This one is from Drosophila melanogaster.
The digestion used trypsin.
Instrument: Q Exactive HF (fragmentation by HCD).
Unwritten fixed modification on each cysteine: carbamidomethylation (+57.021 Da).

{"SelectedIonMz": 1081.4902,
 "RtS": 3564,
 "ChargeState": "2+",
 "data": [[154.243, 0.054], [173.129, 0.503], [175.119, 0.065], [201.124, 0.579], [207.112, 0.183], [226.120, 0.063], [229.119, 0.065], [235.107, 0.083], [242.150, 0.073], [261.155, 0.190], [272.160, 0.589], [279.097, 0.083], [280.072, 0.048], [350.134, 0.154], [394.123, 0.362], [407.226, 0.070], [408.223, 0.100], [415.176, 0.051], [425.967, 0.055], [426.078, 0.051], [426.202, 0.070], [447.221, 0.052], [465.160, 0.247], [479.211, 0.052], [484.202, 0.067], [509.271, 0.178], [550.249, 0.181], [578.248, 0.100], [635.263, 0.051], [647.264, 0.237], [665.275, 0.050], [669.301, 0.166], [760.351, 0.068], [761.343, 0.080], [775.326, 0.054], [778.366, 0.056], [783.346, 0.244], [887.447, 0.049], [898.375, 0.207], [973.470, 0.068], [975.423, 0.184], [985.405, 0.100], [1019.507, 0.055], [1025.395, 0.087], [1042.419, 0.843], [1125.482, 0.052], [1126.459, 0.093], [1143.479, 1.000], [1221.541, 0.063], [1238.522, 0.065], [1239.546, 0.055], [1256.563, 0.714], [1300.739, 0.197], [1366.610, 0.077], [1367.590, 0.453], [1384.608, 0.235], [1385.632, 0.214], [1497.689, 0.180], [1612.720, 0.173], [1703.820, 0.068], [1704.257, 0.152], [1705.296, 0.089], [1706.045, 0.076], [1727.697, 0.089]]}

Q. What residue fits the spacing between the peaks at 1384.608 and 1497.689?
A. Subtraction gives 113.081, which matches the residue mass of leucine or isoleucine (L/I) (113.084).

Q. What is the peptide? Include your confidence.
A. SLAYDDLQLTGSDNCTFNK [99%]

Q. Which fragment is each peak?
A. 1143.479 (y10); 1042.419 (y9); 1256.563 (y11); 272.160 (b3); 201.124 (b2); 173.129 (a2); 1367.590 (y12-NH3); 394.123 (int. YDD); 465.160 (int. AYDD); 783.346 (y6); 647.264 (b6-H2O); 1384.608 (y12); 898.375 (y7); 261.155 (y2); 207.112 (int. AY-CO); 550.249 (b5); 1497.689 (y13); 509.271 (y4); 1612.720 (y14); 669.301 (y5); 350.134 (int. AYD); 408.223 (y3); 985.405 (y8); 1126.459 (y10-NH3); 1025.395 (y9-NH3); 279.097 (int. YD); 235.107 (int. AY); 1366.610 (y12-H2O); 242.150 (int. LQ); 760.351 (b7-H2O); 229.119 (int. DL); 778.366 (b7); 1019.507 (b9); 1239.546 (y11-NH3); 1125.482 (y10-H2O); 665.275 (b6)

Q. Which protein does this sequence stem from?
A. dihydropyrimidinase (CRMP, D3YE81), residues 324 to 342.

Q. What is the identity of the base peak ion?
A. m/z 1143.479, ion y10, the last 10 residues (TGSDNCTFNK), charge 1+.

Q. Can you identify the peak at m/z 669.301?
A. For m/z 669.301, the assignment is y5: the last 5 residues (CTFNK), charge 1+.

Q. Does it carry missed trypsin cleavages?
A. Zero missed sites.